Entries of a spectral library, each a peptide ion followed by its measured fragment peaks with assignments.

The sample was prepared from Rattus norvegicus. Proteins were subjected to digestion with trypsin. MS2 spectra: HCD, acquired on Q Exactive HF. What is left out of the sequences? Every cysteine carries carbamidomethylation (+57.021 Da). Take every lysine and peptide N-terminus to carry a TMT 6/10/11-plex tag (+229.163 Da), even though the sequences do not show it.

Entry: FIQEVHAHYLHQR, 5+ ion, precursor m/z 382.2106
[
x=101.07, ab=18, id=immonium Q
x=110.07, ab=64, id=immonium H
x=120.08, ab=22, id=immonium F
x=136.08, ab=61, id=immonium Y
x=158.09, ab=11, id=y1-NH3
x=169.13, ab=15
x=175.12, ab=34, id=y1
x=209.10, ab=21, id=int. HA
x=220.62, ab=13, id=y3++
x=230.17, ab=70, id=tag ion
x=231.67, ab=20
x=286.70, ab=26
x=303.18, ab=17, id=y2
x=313.20, ab=21
x=349.24, ab=34, id=a1
x=354.52, ab=15, id=y8+++
x=376.28, ab=100
x=377.24, ab=98, id=b1
x=394.26, ab=35
x=424.55, ab=10
x=427.23, ab=11, id=y6++
x=440.24, ab=44, id=y3
x=462.75, ab=11, id=y7++
x=467.57, ab=24
x=475.35, ab=36
x=487.31, ab=37
x=490.32, ab=25, id=b2
x=505.23, ab=27
x=531.27, ab=11, id=y8++
x=546.35, ab=13
x=553.32, ab=28, id=y4
x=556.33, ab=18
x=572.40, ab=15
x=574.34, ab=48
x=591.37, ab=12
x=640.30, ab=16
x=668.29, ab=14
x=685.31, ab=15
x=716.38, ab=27, id=y5
x=853.45, ab=10, id=y6
]
Confidence: near certain

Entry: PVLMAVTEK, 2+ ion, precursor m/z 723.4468
[
x=110.07, ab=38
x=120.08, ab=44
x=136.08, ab=35
x=169.10, ab=22
x=174.06, ab=13
x=175.12, ab=74
x=230.17, ab=100, id=tag ion
x=248.18, ab=26
x=271.18, ab=12
x=288.10, ab=39
x=358.71, ab=13
x=376.28, ab=51, id=y1
x=408.18, ab=11
x=426.29, ab=23, id=b2
x=433.30, ab=10
x=435.17, ab=16
x=436.17, ab=32
x=456.75, ab=16
x=473.33, ab=20
x=533.29, ab=13
x=539.38, ab=19, id=b3
x=549.32, ab=11
x=606.37, ab=18, id=y3
x=624.33, ab=30
x=631.40, ab=11
x=646.37, ab=11
x=670.42, ab=13, id=b4
x=695.40, ab=11
x=716.42, ab=38
x=741.46, ab=14, id=b5
x=776.48, ab=17, id=y5
x=799.49, ab=17
x=815.49, ab=19
x=840.52, ab=15, id=b6
x=907.52, ab=18, id=y6
x=915.49, ab=17
x=997.60, ab=15
x=1216.71, ab=14
x=1287.74, ab=11
x=1288.73, ab=25
]
Confidence: near certain